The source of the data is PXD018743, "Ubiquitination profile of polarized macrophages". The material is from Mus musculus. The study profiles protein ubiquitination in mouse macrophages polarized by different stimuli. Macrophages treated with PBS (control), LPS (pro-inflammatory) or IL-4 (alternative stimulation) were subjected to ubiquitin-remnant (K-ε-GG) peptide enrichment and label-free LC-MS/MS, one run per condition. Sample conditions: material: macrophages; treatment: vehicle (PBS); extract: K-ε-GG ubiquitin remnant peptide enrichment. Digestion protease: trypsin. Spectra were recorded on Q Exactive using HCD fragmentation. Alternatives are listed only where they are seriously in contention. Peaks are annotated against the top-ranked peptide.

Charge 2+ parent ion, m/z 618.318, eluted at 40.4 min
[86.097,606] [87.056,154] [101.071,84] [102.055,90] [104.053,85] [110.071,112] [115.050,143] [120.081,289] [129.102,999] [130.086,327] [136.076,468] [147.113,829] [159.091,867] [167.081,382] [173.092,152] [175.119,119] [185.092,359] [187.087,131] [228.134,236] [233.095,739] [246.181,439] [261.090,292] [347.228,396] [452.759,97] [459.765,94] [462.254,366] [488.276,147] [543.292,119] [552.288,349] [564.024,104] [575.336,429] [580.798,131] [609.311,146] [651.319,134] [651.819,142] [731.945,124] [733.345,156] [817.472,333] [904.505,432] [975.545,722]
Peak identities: [(147.113, "y1"), (347.228, "y3"), (462.254, "y4"), (575.336, "y5"), (817.472, "y6"), (904.505, "y7"), (452.759, "y7(2+)"), (975.545, "y8"), (488.276, "y8(2+)"), (261.090, "b2"), (129.102, "y1-18"), (130.086, "y1-17"), (102.055, "a1"), (233.095, "a2"), (609.311, "precursor-18(2+)"), (86.097, "imm(L/I)"), (104.053, "imm(M)")]
Call: EMASK[+114.0429]LDSLK
Match confidence: very high
Elemental formula: C51H90N14O19S | Matched intensity: 57% | Bonds covered: 7 of 9 | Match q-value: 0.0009 | Protein match: E3 ubiquitin-protein ligase RNF213 (Rnf213, E9Q555) | Position in protein: 1195-1204 | Species: Mus musculus